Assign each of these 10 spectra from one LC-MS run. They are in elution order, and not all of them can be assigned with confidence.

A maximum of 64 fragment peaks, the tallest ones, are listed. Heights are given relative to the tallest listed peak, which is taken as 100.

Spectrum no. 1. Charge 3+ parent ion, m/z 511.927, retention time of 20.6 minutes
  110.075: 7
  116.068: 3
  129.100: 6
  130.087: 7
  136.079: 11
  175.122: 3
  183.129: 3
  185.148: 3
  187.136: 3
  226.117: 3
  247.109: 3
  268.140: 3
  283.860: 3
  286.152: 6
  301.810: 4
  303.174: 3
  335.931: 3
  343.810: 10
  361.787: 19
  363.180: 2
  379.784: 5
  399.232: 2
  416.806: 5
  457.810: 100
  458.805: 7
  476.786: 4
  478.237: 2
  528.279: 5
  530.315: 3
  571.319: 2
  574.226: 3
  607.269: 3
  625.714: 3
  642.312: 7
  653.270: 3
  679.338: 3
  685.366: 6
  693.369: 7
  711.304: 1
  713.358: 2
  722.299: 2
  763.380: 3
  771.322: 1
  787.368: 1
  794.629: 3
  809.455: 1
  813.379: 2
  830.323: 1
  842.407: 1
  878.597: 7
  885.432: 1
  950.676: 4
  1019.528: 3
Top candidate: ERLENAQYQVQR
Probability: 90%
Elemental formula: C64H104N22O22; Protein: HTH-type transcriptional regulator IpsA (ipsA, Q8NMF0); Order not fixed by the main ion series: E1-R2, Q9-V10
Fragment assignments:
  175.122 y1
  303.174 y2
  530.315 y4
  693.369 y5
  286.152 b2
  399.232 b3
  528.279 b4
  642.312 b5
  713.358 b6
  268.140 b2-18
  685.366 a6
  136.079 immonium Y

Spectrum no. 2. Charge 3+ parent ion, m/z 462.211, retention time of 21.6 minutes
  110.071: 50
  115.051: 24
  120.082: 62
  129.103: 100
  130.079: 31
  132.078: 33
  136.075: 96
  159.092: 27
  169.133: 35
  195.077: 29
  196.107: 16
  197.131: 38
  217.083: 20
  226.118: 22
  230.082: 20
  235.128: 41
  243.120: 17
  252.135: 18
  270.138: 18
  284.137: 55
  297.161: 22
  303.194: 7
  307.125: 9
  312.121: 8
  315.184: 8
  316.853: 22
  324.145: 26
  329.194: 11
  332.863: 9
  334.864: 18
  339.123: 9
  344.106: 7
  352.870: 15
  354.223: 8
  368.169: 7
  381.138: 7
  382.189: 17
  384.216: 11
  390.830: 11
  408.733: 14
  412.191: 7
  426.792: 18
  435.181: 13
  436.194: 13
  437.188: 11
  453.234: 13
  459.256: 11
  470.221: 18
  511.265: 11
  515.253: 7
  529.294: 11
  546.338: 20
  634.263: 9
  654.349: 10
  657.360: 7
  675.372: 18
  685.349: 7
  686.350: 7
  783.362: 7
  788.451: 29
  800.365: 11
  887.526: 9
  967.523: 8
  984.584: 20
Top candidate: NQLDNDSKWHGA
Probability: 90%
Elemental formula: C58H85N19O21; Protein: Nitrate reductase-like protein NarX (Cgl1186, Q8NR71); Order not fixed by the main ion series: N1-N5, S7-K8, H10-A12
Fragment assignments:
  284.137 y3
  470.221 y4
  685.349 y6
  800.365 y7
  110.071 immonium H
  159.092 immonium W

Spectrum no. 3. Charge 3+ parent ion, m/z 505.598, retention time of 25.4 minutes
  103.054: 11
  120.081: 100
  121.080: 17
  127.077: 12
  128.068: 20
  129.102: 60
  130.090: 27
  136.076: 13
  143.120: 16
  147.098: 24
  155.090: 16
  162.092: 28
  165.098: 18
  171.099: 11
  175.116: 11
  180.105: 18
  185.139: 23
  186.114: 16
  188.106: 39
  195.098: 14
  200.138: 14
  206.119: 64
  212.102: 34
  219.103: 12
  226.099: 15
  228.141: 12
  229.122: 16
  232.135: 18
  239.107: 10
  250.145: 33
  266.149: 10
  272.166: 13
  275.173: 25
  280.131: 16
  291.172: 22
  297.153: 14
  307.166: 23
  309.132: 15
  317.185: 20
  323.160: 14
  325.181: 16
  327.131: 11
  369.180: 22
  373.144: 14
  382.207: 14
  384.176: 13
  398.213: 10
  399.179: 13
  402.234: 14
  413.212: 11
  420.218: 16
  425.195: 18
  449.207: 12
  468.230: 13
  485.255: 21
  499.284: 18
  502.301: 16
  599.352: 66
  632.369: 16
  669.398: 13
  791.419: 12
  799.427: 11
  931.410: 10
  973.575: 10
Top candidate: GKETNLDGTPNLGAK
Probability: 60%
Other candidates: something else 40%
Fragment assignments:
  275.173 y3
  502.301 y5
  599.352 y6
  129.102 y1-18
  200.138 y2-18
  297.153 b3-18

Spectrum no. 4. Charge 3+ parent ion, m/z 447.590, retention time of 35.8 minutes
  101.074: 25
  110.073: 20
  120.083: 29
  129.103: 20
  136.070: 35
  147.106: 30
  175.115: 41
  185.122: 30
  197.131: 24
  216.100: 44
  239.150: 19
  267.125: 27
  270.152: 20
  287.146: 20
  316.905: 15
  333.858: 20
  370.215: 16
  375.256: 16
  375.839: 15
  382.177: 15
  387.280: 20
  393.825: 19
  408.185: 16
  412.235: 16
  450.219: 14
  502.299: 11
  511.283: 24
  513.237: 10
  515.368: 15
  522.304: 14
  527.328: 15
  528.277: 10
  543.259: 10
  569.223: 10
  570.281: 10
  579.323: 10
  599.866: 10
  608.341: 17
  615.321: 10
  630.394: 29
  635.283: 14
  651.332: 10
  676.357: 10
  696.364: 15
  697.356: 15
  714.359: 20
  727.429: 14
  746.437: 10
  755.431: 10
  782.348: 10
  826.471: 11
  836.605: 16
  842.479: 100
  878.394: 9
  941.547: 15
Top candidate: IASQVPDDVRLK
Probability: 90%
Elemental formula: C58H101N17O19; Protein: Dephospho-CoA kinase (coaE, P58897); Order not fixed by the main ion series: I1-Q4, P6-D7, V9-K12
Fragment assignments:
  515.368 y4
  630.394 y5
  842.479 y7
  941.547 y8
  129.103 y1-18
  579.323 b6-17

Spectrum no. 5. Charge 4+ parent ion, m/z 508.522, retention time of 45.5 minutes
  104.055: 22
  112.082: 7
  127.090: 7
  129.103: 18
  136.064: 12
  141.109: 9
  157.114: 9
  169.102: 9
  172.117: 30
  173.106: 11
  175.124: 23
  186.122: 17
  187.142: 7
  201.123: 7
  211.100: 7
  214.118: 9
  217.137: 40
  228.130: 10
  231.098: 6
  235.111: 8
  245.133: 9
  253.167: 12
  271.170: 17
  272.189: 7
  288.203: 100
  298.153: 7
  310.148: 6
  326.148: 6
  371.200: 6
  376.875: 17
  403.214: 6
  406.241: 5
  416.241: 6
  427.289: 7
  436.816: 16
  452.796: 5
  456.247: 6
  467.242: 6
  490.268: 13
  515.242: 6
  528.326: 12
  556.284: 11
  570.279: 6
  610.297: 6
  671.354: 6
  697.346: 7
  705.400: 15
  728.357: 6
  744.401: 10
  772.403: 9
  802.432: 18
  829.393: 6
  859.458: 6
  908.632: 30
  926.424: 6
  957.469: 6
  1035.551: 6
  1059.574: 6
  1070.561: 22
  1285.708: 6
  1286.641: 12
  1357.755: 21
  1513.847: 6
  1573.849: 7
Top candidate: MLNVTDLRGQTPSKSDIR
Probability: 90%
Elemental formula: C84H147N27O29S; Protein: Histidinol dehydrogenase (hisD, Q8NNT5); Order not fixed by the main ion series: M1-L2, N3-V4, T5-D6, L7-T11, S13-K14, S15-D16, I17-R18
Fragment assignments:
  288.203 y2
  490.268 y4
  705.400 y6
  802.432 y7
  1357.755 y12
  1573.849 y14
  245.133 b2
  1070.561 y10-18
  556.284 b10-17^2
  217.137 a2
  104.055 immonium M

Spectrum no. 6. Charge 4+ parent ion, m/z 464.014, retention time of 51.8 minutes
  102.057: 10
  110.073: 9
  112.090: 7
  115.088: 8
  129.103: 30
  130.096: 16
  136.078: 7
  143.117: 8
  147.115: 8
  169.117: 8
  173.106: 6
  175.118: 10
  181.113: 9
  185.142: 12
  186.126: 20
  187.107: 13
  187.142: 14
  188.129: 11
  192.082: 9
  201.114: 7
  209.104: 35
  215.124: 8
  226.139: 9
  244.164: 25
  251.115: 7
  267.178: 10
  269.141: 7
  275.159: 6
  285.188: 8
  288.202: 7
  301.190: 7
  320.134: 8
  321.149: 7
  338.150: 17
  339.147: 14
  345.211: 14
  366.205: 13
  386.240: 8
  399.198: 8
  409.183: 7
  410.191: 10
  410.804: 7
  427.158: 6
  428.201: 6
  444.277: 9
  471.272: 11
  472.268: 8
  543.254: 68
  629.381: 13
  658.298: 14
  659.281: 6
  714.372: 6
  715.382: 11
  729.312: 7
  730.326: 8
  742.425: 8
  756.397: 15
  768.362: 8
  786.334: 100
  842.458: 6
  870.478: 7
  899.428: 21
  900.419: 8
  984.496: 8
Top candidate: IGADVRDGDILVGKVTPK
Probability: 90%
Elemental formula: C81H141N23O26; Protein: DNA-directed RNA polymerase subunit beta (rpoB, Q8NT26); Order not fixed by the main ion series: G2-D9, I10-K14
Fragment assignments:
  147.115 y1
  244.164 y2
  345.211 y3
  173.106 y3^2
  444.277 y4
  870.478 y17^2
  899.428 b9
  129.103 y1-18
  143.117 a2

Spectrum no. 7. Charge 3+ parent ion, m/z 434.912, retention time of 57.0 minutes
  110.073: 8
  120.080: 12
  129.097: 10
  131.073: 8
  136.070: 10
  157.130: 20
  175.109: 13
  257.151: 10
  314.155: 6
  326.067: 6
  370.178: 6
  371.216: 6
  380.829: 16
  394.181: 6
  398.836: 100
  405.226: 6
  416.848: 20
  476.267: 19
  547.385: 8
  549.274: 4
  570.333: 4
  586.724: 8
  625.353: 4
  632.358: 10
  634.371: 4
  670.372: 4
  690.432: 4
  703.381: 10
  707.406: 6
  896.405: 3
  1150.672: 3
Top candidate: ALSATGVAGVAMVR
Probability: 90%
Elemental formula: C55H99N17O17S; Protein: Thiamine-phosphate synthase (thiE, Q8NNY9); Order not fixed by the main ion series: A1-V7, G9-V10, M12-R14
Fragment assignments:
  405.226 y3
  476.267 y4
  632.358 y6
  703.381 y7

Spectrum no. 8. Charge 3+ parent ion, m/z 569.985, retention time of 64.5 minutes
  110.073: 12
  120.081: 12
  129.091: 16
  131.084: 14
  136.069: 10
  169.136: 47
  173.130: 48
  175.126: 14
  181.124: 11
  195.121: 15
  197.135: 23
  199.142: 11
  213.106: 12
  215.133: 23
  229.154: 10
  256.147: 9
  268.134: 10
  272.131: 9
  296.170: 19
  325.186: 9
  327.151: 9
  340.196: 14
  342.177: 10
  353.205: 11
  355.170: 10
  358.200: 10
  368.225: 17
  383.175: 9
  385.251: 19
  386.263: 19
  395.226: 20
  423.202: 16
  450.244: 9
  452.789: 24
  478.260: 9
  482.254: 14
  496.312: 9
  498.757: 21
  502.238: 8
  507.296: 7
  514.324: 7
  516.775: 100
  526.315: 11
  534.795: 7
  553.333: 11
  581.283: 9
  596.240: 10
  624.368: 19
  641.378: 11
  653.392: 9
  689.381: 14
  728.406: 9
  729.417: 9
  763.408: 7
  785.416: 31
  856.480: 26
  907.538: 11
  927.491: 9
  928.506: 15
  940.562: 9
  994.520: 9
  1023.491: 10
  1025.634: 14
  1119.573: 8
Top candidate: SLPVVGEVAAGSQQPLR
Probability: 99%
Elemental formula: C74H126N22O24; Protein: Molybdopterin molybdenumtransferase (Cgl0883, Q8NS03); Order not fixed by the main ion series: S1-V5, E7-V8, P15-R17
Fragment assignments:
  385.251 y3
  641.378 y5
  728.406 y6
  785.416 y7
  856.480 y8
  927.491 y9
  496.312 b5
  553.333 b6
  368.225 y3-17
  173.130 a2

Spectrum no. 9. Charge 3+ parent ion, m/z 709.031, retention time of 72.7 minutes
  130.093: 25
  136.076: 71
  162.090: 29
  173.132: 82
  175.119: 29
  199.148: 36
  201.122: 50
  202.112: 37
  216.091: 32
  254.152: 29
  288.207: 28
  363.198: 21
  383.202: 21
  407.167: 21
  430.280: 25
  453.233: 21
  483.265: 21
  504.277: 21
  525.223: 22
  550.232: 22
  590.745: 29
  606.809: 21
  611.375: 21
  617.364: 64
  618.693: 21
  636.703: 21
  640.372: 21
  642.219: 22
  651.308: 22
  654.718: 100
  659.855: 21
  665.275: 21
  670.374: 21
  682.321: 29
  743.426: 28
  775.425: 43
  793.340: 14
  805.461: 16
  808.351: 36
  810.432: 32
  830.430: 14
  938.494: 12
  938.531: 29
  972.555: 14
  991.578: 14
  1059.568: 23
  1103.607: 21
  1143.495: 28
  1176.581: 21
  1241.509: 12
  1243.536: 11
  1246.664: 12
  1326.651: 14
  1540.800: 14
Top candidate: SIVAGTGTLNDSAYSAISEIR
Probability: 90%
Elemental formula: C90H149N25O34; Protein: ABC-type dipeptide/oligopeptide/nickel transport systems, periplasmic components (Cgl1099, Q8NRF0); Order not fixed by the main ion series: S1-I2, V3-A13, S15-A16, S18-E19
Fragment assignments:
  175.119 y1
  288.207 y2
  504.277 y4
  617.364 y5
  775.425 y7
  938.494 y8
  201.122 b2
  136.076 immonium Y

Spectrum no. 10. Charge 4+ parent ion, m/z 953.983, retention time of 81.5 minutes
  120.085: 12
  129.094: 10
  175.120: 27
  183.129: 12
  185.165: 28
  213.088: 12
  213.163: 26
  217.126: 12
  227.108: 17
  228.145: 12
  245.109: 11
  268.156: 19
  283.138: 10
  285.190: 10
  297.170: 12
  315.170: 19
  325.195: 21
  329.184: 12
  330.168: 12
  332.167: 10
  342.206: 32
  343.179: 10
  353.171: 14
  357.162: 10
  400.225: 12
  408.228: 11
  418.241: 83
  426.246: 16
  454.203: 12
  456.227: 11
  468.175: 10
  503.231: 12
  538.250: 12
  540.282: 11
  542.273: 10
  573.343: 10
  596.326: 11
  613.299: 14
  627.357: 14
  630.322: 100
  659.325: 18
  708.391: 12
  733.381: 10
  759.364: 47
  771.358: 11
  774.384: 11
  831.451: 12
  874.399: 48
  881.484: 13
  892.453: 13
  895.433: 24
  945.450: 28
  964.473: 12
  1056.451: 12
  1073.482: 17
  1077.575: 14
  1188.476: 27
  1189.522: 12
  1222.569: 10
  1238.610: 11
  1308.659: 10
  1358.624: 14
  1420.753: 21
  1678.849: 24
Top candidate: LVEVLDDVHRSPFGNPIPGLGEIGLDQADEPDSGVR
Probability: 90%
Elemental formula: C166H262N46O57; Protein: Diphtheria toxin repressor (dtxR, Q8NP95); Order not fixed by the main ion series: L1-V2, V4-N15, P16-I23, G24-D26, Q27-A28, P31-D32, S33-V35
Fragment assignments:
  175.120 y1
  418.241 y4
  630.322 y6
  759.364 y7
  874.399 y8
  1073.482 y10
  1358.624 y13
  213.163 b2
  342.206 b3
  1678.849 b15
  400.225 y4-18
  613.299 y6-17
  1056.451 y10-17
  774.384 b14-17^2
  185.165 a2
  213.088 PD internal

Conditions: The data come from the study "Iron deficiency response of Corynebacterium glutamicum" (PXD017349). The sample was taken from Corynebacterium glutamicum ATCC 13032. The study examines how the soil bacterium Corynebacterium glutamicum adjusts its proteome to iron limitation during growth in glucose minimal medium. Wild-type cells were grown with regular (36 µM) or low (1 µM) iron in biological triplicates, with technical replicates, and harvested in late exponential phase. They were analysed by shotgun nanoLC-MS/MS and SWATH-MS quantification. Cells disrupted by bead beating; soluble proteins digested in solution with trypsin; ultrafiltered through a 10 kDa filter; nanoLC-MS/MS shotgun (DDA) and SWATH-MS on a TripleTOF 6600. Conditions of this sample: strain: ATCC 13032; genotype: wild type; material: cells; medium: glucose minimal medium; time: late exponential phase; treatment: regular iron; dose: 36 µM iron. Proteins were subjected to digestion with trypsin. Instrument used: TripleTOF 6600.